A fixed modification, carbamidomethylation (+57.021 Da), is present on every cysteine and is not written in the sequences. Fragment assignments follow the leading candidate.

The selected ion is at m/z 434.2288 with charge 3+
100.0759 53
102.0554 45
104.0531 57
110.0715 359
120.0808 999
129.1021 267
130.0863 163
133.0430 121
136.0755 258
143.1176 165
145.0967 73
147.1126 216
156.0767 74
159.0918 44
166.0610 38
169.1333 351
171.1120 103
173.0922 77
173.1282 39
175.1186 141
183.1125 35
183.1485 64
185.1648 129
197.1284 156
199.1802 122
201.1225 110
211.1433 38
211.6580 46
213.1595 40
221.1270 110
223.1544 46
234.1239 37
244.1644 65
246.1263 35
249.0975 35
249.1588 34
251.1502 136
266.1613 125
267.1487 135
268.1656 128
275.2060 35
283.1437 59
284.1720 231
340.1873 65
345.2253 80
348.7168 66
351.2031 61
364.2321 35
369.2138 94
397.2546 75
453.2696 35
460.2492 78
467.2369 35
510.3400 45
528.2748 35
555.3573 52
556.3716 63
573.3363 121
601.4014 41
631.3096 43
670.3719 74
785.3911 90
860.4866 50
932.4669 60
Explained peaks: y1 (147.1126) | y2 (284.1720) | y3 (397.2546) | y4 (510.3400) | y5 (670.3719) | y6 (785.3911) | y7 (932.4669) | b2 (197.1284) | b3 (268.1656) | b4 (369.2138) | b6 (631.3096) | y1-H2O (129.1021) | y1-NH3 (130.0863) | y2-H2O (266.1613) | y2-NH3 (267.1487) | b4-H2O (351.2031) | a2 (169.1333) | int. VA-CO (143.1176) | int. AT-CO (145.0967) | int. VA (171.1120) | int. AT (173.0922) | int. LH-CO (223.1544) | int. LH (251.1502) | int. LLH (364.2321) | immonium H (110.0715) | immonium F (120.0808) | immonium C(cam) (133.0430)
Shortlist:
- PVATFDCLLHK | 0.99
Modified residues: only the fixed ones
Molecular formula: C59H93N15O16S
Calculated monoisotopic mass: 1299.6645 Da
Precursor error: +0.0 ppm
Bond coverage: 9 of 10
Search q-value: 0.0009
Residues the ladder does not order: P1-V2

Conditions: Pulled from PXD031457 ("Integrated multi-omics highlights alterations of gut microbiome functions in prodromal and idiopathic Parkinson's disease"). Recorded for this sample: organism: human gut metagenome; material: feces. The sample was digested using trypsin. Recorded on Q Exactive HF.